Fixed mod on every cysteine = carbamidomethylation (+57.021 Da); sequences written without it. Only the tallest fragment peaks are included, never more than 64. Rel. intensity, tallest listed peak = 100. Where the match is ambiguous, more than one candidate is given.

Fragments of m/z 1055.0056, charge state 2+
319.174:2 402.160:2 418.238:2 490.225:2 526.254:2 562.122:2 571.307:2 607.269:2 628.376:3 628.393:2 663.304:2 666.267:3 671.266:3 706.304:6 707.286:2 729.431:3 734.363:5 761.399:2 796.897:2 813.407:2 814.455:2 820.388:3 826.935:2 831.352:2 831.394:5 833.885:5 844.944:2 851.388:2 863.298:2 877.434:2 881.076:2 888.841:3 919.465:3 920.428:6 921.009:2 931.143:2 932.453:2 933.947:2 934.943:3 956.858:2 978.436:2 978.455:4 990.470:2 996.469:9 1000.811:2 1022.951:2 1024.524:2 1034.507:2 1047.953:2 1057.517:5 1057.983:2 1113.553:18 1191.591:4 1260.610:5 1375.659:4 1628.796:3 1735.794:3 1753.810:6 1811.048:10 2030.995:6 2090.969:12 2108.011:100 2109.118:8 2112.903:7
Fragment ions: [(319.174, "y(3) +RGS"), (418.238, "y(4) +V"), (628.376, "y(6) +PI"), (729.431, "y(7) +T"), (1113.553, "y(11)"), (1260.610, "y(12) +F"), (1375.659, "y(13) +D"), (833.885, "y(15)(2+) +QY"), (1753.810, "y(16) +S"), (933.947, "y(17)(2+) +L"), (990.470, "y(18)(2+) +L"), (571.307, "b(5)"), (734.363, "b(6) +Y"), (996.469, "b(8) +DF"), (1735.794, "y(16)-H2O"), (831.394, "b(7)-H2O"), (978.455, "b(8)-H2O")]
Likeliest peptide: ELLSQYDFPGDDTPIVRGS
Probability correct: 0.99
Mods: none
Chemical formula: C93H141N23O33
Precursor mass error: -4.5 ppm
Explained intensity: 25%
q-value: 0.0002
Protein: Elongation factor Tu (tufA, P0A6N3)
Organism: Escherichia coli
Cleavage: one end was not made by the enzyme

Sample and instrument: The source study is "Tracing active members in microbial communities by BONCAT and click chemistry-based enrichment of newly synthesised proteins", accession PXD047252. Species in the dataset: Saccharomyces cerevisiae and Escherichia coli str. K-12 substr. W3110. Conditions of this sample: extract: newly synthesised protein eluate (amino acid-blocked streptavidin beads). Enzyme used for proteolysis: trypsin. MS instrument: Bruker Daltonics timsTOF series.